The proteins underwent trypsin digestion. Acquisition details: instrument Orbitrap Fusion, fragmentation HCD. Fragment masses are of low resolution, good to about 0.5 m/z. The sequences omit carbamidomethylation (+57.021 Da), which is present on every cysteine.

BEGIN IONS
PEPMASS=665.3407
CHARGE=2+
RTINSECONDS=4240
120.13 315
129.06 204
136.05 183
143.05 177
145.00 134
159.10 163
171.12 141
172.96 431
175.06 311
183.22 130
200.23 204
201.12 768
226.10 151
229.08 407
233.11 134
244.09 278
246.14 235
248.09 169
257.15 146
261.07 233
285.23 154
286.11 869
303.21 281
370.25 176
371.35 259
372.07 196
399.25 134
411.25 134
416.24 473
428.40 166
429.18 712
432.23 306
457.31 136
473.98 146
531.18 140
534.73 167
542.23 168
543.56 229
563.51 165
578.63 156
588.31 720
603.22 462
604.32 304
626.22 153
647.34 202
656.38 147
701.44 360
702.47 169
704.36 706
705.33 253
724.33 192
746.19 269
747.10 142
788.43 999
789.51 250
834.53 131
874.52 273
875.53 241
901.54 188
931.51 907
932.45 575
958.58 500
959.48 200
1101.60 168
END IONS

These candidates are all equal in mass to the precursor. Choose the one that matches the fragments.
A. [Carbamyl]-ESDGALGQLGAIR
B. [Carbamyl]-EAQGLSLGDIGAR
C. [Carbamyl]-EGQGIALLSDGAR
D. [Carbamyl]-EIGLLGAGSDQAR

Option B. For the b and y ions, the match counts are 4 for A, 16 for B, 4 for C and 7 for D.

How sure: good
Ions assigned:
- y1, 175.06
- y2, 246.14
- y3, 303.21
- y4, 416.24
- y5, 531.18
- y6, 588.31
- y7, 701.44
- y8, 788.43
- y9, 901.54
- y10, 958.58
- b1, 172.96
- b2, 244.09
- b3, 372.07
- b4, 429.18
- b5, 542.23
- y2-NH3, 229.08
- y3-H2O, 285.23
- y4-NH3, 399.25
- b2-H2O, 226.10
- b4-H2O, 411.25
- b7-H2O, 724.33
- a1, 145.00
- prec-H2O++, 656.38
- y7 M+1, 702.47
- y8 M+1, 789.51
- y10 M+1, 959.48